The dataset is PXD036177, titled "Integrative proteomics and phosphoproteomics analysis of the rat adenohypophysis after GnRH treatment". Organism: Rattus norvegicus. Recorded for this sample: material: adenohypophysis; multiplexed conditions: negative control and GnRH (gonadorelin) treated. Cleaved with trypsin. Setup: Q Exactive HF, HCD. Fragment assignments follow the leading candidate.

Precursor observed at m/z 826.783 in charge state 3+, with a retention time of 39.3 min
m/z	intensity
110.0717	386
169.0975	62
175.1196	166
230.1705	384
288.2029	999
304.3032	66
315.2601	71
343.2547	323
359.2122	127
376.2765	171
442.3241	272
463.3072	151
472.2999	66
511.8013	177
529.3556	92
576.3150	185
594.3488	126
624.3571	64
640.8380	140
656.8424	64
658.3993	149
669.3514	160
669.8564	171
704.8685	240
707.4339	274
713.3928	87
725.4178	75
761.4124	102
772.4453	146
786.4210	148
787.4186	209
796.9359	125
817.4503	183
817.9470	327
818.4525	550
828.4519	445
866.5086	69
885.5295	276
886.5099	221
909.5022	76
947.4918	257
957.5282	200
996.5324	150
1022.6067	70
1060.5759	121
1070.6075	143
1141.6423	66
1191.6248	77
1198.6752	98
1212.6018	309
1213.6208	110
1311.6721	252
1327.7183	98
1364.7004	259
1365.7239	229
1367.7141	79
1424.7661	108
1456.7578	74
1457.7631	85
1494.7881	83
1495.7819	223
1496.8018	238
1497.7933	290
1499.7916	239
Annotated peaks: [(175.1196, "y1 +R"), (288.2029, "y2 +L"), (624.3571, "y5 +HAQ"), (787.4186, "y6 +Y"), (957.5282, "y8 +AV"), (1070.6075, "y9 +L"), (1141.6423, "y10 +A"), (1198.6752, "y11 +G"), (1327.7183, "y12 +E"), (1456.7578, "y13 +E"), (1060.5759, "y19++"), (359.2122, "b1 +[+229.1629]-E"), (772.4453, "b5"), (885.5295, "b6 +L"), (511.8013, "b7++ +H"), (576.3150, "b8++ +E"), (640.8380, "b9++ +E"), (669.3514, "b10++ +G"), (704.8685, "b11++ +A"), (761.4124, "b12++ +L"), (796.9359, "b13++ +A"), (996.5324, "b16++ +VYH"), (110.0717, "imm. H"), (230.1705, "cleaved tag"), (669.8564, "b10++ 13C"), (1457.7631, "y13 13C")]
Suggested sequence: [+229.1629]-EQLTALHEEGALAVYHAQLR (strong, 95%)
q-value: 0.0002
Neutral mass: 2477.327 Da